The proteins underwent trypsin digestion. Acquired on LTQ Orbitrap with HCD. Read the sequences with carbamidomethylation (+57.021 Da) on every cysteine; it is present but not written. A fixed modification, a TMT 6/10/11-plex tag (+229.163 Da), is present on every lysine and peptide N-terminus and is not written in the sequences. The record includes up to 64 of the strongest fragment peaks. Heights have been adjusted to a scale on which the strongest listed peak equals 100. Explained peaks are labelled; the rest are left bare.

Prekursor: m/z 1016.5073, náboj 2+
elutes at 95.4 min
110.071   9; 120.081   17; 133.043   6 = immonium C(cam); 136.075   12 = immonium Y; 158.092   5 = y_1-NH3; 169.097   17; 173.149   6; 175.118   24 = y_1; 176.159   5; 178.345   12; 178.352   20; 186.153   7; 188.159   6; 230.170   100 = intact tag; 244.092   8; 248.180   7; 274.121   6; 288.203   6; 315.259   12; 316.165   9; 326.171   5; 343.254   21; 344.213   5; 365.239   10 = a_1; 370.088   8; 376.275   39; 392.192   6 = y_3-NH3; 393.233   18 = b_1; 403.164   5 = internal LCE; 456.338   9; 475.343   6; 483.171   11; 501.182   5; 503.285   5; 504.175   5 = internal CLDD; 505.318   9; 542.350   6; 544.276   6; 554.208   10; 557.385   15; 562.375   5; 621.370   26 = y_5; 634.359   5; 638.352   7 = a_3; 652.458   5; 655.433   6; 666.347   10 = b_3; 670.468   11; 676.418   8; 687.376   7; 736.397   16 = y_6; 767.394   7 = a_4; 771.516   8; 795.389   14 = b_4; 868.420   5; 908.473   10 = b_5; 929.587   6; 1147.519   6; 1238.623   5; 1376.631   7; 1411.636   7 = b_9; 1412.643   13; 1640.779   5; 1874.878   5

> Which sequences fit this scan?
1. YLCELCLDDVLYAR - 99%